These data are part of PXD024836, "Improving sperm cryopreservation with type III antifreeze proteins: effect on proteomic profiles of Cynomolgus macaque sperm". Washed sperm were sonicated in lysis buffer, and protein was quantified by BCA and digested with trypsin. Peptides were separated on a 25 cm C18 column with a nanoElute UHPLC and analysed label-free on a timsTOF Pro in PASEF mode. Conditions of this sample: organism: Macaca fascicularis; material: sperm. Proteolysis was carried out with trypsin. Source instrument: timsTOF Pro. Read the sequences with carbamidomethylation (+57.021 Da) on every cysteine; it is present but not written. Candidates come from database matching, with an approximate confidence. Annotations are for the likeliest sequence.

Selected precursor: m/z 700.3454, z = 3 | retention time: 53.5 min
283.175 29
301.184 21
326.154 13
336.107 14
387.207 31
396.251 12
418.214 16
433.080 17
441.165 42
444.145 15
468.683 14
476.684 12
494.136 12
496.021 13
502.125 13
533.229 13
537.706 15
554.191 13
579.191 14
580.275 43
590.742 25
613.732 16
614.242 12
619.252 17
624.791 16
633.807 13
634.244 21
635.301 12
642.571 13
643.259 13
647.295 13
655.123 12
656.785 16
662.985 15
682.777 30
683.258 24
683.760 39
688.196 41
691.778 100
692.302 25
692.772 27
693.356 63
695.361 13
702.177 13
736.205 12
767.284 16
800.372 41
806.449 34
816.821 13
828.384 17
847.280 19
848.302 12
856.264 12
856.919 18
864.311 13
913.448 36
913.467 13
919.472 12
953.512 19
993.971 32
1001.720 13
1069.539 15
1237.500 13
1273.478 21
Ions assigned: y4 = 580.275, y5 = 693.356, y6 = 806.449, y7 = 953.512, y12++ = 800.372, y13++ = 856.919, y14++ = 913.467, b3 = 387.207, b10++ = 647.295
Candidate peptides: {"LCLLCQDKDFLLYNQR": "90%"}
Monoisotopic mass: 2098.0340 Da | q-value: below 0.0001 | Residues the ladder does not order: L1-C2, C5-D9, Y13-R16